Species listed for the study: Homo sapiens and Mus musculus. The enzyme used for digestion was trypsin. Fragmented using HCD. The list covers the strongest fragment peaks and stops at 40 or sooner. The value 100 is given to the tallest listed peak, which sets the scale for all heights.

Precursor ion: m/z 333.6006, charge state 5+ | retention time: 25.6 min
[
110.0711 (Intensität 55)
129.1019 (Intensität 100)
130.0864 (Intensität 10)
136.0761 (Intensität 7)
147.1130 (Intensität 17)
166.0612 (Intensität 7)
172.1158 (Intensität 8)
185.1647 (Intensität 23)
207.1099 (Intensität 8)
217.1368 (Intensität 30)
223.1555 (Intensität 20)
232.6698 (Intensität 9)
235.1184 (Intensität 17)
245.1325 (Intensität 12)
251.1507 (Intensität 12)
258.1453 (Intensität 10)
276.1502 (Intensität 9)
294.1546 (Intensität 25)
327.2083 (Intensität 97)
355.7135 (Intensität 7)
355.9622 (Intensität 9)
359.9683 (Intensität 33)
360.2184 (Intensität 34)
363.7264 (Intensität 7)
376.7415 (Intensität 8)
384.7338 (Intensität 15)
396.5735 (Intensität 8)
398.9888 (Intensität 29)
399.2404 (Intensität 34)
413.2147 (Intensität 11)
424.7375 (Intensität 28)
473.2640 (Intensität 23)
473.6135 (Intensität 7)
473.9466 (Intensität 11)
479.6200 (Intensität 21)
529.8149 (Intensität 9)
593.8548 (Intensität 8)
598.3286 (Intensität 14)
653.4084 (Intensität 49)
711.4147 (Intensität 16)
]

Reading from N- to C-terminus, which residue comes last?
Lysine, symbol K.

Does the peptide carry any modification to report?
No modifications to list.

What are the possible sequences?
AGVHIKLPHLGKHEK, near certain

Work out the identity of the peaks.
110.0711 → imm. H
129.1019 → y1-H2O
130.0864 → y1-NH3
147.1130 → y1
207.1099 → y3++
258.1453 → y2-H2O
276.1502 → y2
294.1546 → internal-GVH
413.2147 → y3
424.7375 → y7++
473.2640 → y8++
479.6200 → y12+++
529.8149 → y9++
593.8548 → y10++
598.3286 → y5
711.4147 → y6

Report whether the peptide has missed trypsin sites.
Missed sites: 2, after K6 and K12.

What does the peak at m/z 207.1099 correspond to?
m/z 207.1099 is labelled y3++, which refers to the last 3 residues (HEK), charge 2+.

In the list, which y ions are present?
y1, y2, y3, y5, y6, y7, y8, y9, y10 and y12.